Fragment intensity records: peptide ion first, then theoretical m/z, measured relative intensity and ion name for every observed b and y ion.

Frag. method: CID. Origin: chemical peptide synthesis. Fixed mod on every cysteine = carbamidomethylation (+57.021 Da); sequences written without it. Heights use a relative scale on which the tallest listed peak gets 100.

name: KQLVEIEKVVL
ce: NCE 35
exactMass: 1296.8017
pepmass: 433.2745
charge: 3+
moz: [132.102,231.170,235.160,294.192,299.682,350.734,356.224,370.245,415.255,420.745,458.334,469.313,521.331,534.327,583.861,587.376,598.356,700.460,711.440]
y: [6.4,3.2,2.1,2.1,7.4,26.6,11.7,3.2,13.8,7.4,6.4,8.5,2.1,20.2,100.0,20.2,21.3,9.6,3.2]
assignment: ["y1","y2","b4^2+","y5^2+","b5^2+","y6^2+","b6^2+","b3","y7^2+","b7^2+","y4","b4","y9^2+","b9^2+","b10^2+","y5","b5","y6","b6"]

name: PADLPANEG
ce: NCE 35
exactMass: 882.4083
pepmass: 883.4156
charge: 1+
moz: [284.124,319.125,397.208,487.215,494.261,565.298,600.299,679.341,715.326,808.384]
y: [3.0,2.0,5.0,100.0,4.0,8.0,10.0,11.0,5.0,40.0]
assignment: ["b3","y3","b4","y5","b5","b6","y6","b7","y7","b8"]

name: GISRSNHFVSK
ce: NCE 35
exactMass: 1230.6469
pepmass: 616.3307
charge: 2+
moz: [234.145,258.145,333.213,366.195,376.694,414.246,450.228,480.282,487.762,499.762,501.278,531.278,543.278,587.820,731.383,752.380,818.416,899.448,974.517,998.517,1061.549,1085.549]
y: [29.0,2.0,18.0,2.0,21.0,6.0,99.0,18.0,2.0,100.0,12.0,10.0,77.0,6.0,3.0,40.0,6.0,45.0,3.0,90.0,2.0,11.0]
assignment: ["y2","b3","y3","y6^2+","b7^2+","b4","b8^2+","y4","y8^2+","b9^2+","b5","y9^2+","b10^2+","y10^2+","y6","b7","y7","b8","y8","b9","y9","b10"]

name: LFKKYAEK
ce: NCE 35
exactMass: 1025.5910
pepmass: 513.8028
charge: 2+
moz: [255.632,259.178,261.160,276.155,319.679,340.710,347.193,376.229,383.727,389.255,440.750,457.261,510.256,517.350,638.351,680.413,751.450,766.446,880.493,913.514]
y: [10.3,4.4,20.6,13.2,5.9,1.5,13.2,7.4,75.0,5.9,19.1,54.4,1.5,4.4,73.5,8.8,10.3,100.0,45.6,8.8]
assignment: ["y4^2+","b4^2+","b2","y2","y5^2+","b5^2+","y3","b6^2+","y6^2+","b3","b7^2+","y7^2+","y4","b4","y5","b5","b6","y6","b7","y7"]

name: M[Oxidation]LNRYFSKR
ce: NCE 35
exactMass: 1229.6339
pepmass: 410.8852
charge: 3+
moz: [175.119,375.170,390.246,428.743,485.764,537.314,542.307,694.334]
y: [2.0,4.0,100.0,2.0,20.0,3.0,7.0,2.0]
assignment: ["y1","b3","y3","y6^2+","y7^2+","y4","y8^2+","b5"]

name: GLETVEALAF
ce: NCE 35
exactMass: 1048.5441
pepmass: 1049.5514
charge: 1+
moz: [550.287,629.314,700.351,750.403,813.435,884.472]
y: [1.0,2.0,9.0,2.0,45.0,100.0]
assignment: ["y5","b6","b7","y7","b8","b9"]

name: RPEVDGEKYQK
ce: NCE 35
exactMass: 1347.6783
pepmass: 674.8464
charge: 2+
moz: [254.161,275.171,438.235,482.272,537.764,548.269,566.330,597.299,601.794,695.372,752.394,783.363,867.421,911.458,966.489,1074.521,1095.532,1192.584,1202.580]
y: [11.0,7.0,13.0,5.0,15.0,4.0,15.0,100.0,30.0,7.0,52.0,39.0,2.0,40.0,6.0,28.0,11.0,11.0,3.0]
assignment: ["b2","y2","y3","b4","b9^2+","y9^2+","y4","b5","b10^2+","y5","y6","b7","y7","b8","y8","b9","y9","y10","b10"]

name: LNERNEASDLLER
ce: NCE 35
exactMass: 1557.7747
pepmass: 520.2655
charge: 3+
moz: [175.119,228.134,257.143,265.668,304.162,314.164,323.182,357.177,366.698,378.685,402.217,414.204,417.246,457.720,466.738,515.233,530.330,571.775,601.810,627.321,628.318,645.357,666.331,692.839,723.353,732.389,756.363,803.426,827.401,914.433,1029.460]
y: [4.0,9.0,1.0,6.0,27.0,4.0,4.0,23.0,11.0,16.0,8.0,76.0,85.0,13.0,4.0,4.0,40.0,53.0,10.0,20.0,35.0,51.0,68.0,9.0,43.0,100.0,11.0,15.0,16.0,4.0,8.0]
assignment: ["y1","b2","b4^2+","y4^2+","y2","b5^2+","y5^2+","b3","y6^2+","b6^2+","y7^2+","b7^2+","y3","b8^2+","y8^2+","b9^2+","y4","b10^2+","y10^2+","b5","b11^2+","y5","y11^2+","b12^2+","y12^2+","y6","b6","y7","b7","b8","b9"]

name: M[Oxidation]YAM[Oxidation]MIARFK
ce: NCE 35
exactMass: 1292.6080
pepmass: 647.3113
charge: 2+
moz: [294.181,311.106,317.705,382.143,383.226,450.282,456.743,492.262,500.724,521.319,529.179,574.258,634.404,660.219,765.444,773.303,844.340,912.479,983.516,1000.441,1146.580,1147.510]
y: [14.0,27.0,12.0,22.0,8.0,29.0,8.0,24.0,40.0,56.0,15.0,38.0,100.0,14.0,30.0,23.0,10.0,37.0,29.0,16.0,13.0,18.0]
assignment: ["y2","b2","y5^2+","b3","y6^2+","y3","y7^2+","y8^2+","b8^2+","y4","b4","b9^2+","y5","b5","y6","b6","b7","y7","y8","b8","y9","b9"]

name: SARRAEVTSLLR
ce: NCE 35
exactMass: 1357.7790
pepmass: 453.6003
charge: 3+
moz: [158.092,159.076,175.119,201.147,236.143,244.663,271.662,288.203,295.187,315.178,336.183,385.717,401.287,409.243,436.241,444.761,471.279,479.757,488.319,522.812,536.299,542.316,589.367,592.841,600.862,636.381,671.358,688.435,770.427,817.478,888.515,1071.591]
y: [9.0,3.0,42.0,6.0,17.0,9.0,17.0,17.0,5.0,4.0,62.0,12.0,32.0,9.0,44.0,14.0,12.0,36.0,69.0,80.0,91.0,3.0,100.0,100.0,7.0,4.0,6.0,42.0,1.0,5.0,5.0,1.0]
assignment: ["b3^2+","b2","y1","y3^2+","b4^2+","y4^2+","b5^2+","y2","y5^2+","b3","b6^2+","b7^2+","y3","y7^2+","b8^2+","y8^2+","b4","b9^2+","y4","y9^2+","b10^2+","b5","y5","b11^2+","y10^2+","y11^2+","b6","y6","b7","y7","y8","b10"]

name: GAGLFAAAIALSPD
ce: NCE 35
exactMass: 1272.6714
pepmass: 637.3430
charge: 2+
moz: [231.098,318.130,431.214,446.240,502.251,517.277,588.314,615.335,659.351,686.372,757.409,772.435,828.446,843.472,956.556,975.515,1043.588,1140.641]
y: [17.5,52.4,3.2,4.8,47.6,6.4,20.6,98.4,9.5,12.7,3.2,47.6,4.8,9.5,100.0,3.2,27.0,3.2]
assignment: ["y2","y3","y4","b5","y5","b6","b7","y6","b8","y7","y8","b9","y9","b10","b11","y10","b12","b13"]

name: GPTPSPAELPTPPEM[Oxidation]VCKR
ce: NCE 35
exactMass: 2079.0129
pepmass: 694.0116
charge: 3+
moz: [256.129,516.752,615.802,672.344,737.346,772.384,820.910,864.426,912.953,935.444,963.477,1032.496,1048.531]
y: [4.2,15.5,8.5,9.9,4.2,1.4,28.2,9.9,100.0,1.4,12.7,2.8,2.8]
assignment: ["b3","y8^2+","y10^2+","y11^2+","b8","y13^2+","y14^2+","y15^2+","y16^2+","y7","y17^2+","y8","b11"]

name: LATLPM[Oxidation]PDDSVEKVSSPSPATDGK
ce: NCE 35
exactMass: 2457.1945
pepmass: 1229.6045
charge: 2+
moz: [420.209,588.299,643.348,675.331,772.384,802.394,855.428,859.416,908.434,935.959,946.448,970.455,1020.004,1030.478,1045.516,1057.487,1087.020,1128.041,1137.544,1156.555,1173.611,1285.598,1302.654,1413.693,1488.754,1512.761,1599.793,1603.781,1686.825,1815.861,1870.910]
y: [6.9,24.1,10.3,6.9,48.3,10.3,6.9,20.7,17.2,3.4,58.6,27.6,3.4,100.0,31.0,6.9,31.0,31.0,17.2,13.8,31.0,17.2,13.8,6.9,65.5,24.1,13.8,27.6,24.1,34.5,10.3]
assignment: ["y4","y6","b6","y7","y8","y16^2+","b8","y9","y18^2+","b18^2+","y10","b9","b20^2+","y20^2+","y11","b10","y21^2+","b22^2+","y22^2+","b11","y12","b12","y13","b13","y15","b14","b15","y16","b16","y18","b18"]